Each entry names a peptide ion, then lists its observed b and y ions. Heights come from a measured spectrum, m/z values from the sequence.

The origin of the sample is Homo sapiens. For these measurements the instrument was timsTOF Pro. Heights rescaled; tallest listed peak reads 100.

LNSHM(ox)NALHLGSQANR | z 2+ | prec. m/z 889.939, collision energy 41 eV
228.134 79 b2
289.162 69 y2
315.166 40 b3
452.225 44 b4
488.258 19 y4
575.290 9 y5
599.261 55 b5
632.311 56 y6
713.304 19 b6
745.395 39 y7
784.341 12 b7
882.454 100 y8
897.425 55 b8
995.538 37 y9
1034.484 9 b9
1180.618 58 y11
1327.654 9 y12

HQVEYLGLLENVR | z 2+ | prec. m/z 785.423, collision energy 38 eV
266.125 100 b2
365.193 22 b3
388.230 54 y3
494.236 66 b4
517.273 36 y4
630.357 60 y5
657.299 74 b5
743.441 40 y6
770.383 47 b6
800.462 40 y7
827.405 18 b7
913.547 61 y8
940.489 16 b8
1053.573 20 b9
1076.610 8 y9
1182.615 8 b10
1205.652 22 y10
1304.721 29 y11
1432.779 28 y12

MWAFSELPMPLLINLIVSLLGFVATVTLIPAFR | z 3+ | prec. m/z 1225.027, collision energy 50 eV
318.127 26 b2
389.164 50 b3
393.224 10 y3
490.277 100 y4
536.233 51 b4
594.361 8 y11²⁺
603.361 52 y5
716.445 21 y6
752.307 37 b6
817.493 69 y7
865.391 41 b7
916.561 19 y8
1015.624 32 y19²⁺
1017.609 47 y9
1088.646 8 y10
1093.484 43 b9
1187.715 28 y11
1334.783 44 y12

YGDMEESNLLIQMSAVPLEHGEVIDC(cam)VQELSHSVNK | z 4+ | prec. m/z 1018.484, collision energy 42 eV
336.119 79 b3
360.224 46 y3
467.159 41 b4
521.270 77 y9²⁺
596.202 57 b5
650.819 16 y11²⁺
671.347 70 y6
708.333 36 y12²⁺
725.245 18 b6
764.875 59 y13²⁺
784.431 100 y7
812.277 18 b7
878.930 18 y15²⁺
907.441 89 y16²⁺
926.320 41 b8
975.971 21 y17²⁺
1039.404 77 b9
1040.492 49 y18²⁺
1041.532 64 y9
1129.527 46 b20²⁺
1145.560 84 y20²⁺
1152.488 23 b10
1195.094 80 y21²⁺
1230.613 18 y22²⁺
1265.572 18 b11
1272.093 21 b23²⁺
1274.129 77 y23²⁺
1339.649 59 y24²⁺
1393.630 52 b12
1403.679 34 y25²⁺
1516.763 72 y27²⁺

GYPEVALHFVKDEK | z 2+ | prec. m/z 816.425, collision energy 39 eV
276.155 100 y2
391.182 86 y3
447.187 65 b4
519.277 14 y4
546.256 82 b5
617.293 35 b6
618.346 86 y5
730.377 13 b7
765.414 77 y6
867.436 13 b8
902.473 45 y7
1014.504 34 b9
1015.557 31 y8
1086.594 29 y9
1113.573 29 b10
1185.663 31 y10
1314.705 62 y11
1356.695 13 b12
1411.758 13 y12

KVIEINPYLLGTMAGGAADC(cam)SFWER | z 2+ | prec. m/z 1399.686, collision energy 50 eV
341.255 23 b3
470.297 100 b4
583.381 87 b5
697.424 98 b6
724.341 49 y5
794.477 72 b7
884.372 42 y6
1070.625 42 b9
1183.708 66 b10
1326.553 94 y12